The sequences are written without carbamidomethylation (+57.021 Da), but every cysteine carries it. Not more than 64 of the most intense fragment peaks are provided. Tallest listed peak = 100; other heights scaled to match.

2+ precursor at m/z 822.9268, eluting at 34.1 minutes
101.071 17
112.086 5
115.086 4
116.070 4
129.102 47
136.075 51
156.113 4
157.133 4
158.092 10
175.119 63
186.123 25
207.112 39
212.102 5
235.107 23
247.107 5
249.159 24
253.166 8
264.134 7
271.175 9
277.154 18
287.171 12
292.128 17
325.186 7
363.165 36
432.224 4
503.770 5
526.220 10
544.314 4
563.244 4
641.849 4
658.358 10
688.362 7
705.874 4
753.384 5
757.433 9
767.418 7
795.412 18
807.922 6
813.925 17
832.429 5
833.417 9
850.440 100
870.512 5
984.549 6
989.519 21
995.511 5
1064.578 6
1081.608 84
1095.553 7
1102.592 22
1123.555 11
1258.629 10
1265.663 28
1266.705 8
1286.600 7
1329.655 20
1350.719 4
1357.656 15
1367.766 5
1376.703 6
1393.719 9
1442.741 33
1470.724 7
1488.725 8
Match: AYQYLRPGSSYALR (secure, 99%)
Elemental formula: C75H113N21O21
Precursor mass error: -1.8 ppm
Order not fixed by the main ion series: A1-Y2, G8-S10
Marked peaks: 175.119 y1 +R | 753.384 y7 | 850.440 y8 +P | 503.770 y9^2 +R | 641.849 y11^2 +YL | 705.874 y12^2 +Q | 235.107 b2 +AY | 363.165 b3 +Q | 526.220 b4 +Y | 795.412 b6 +LR | 1123.555 b10 | 1286.600 b11 +Y | 1357.656 b12 +A | 1470.724 b13 +L | 158.092 y1-NH3 | 271.175 y2-NH3 | 832.429 y8-H2O | 833.417 y8-NH3 | 989.519 y9-NH3 | 1102.592 y10-NH3 | 1265.663 y11-NH3 | 1393.719 y12-NH3 | 207.112 a2 | 767.418 a6 | 1095.553 a10 | 1329.655 a12 | 1442.741 a13 | 813.925 parent-H2O^2 | 264.134 int(YQ-CO) | 292.128 int(YQ) | 563.244 int(PGSSYA) | 101.071 Q immonium | 112.086 R-NH3 immonium | 136.075 Y immonium
Another precursor seems to contribute: LYTGKPNLVNGLQAR/2 at m/z 822.46, with 277.154 b2 | 658.358 y6 | 757.433 y7 | 870.512 y8 | 984.549 y9 | 1081.608 y10 | 1367.766 y13

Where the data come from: Sample conditions: run type: standard. Fragmentation mode: HCD. The peptides are synthetic standards.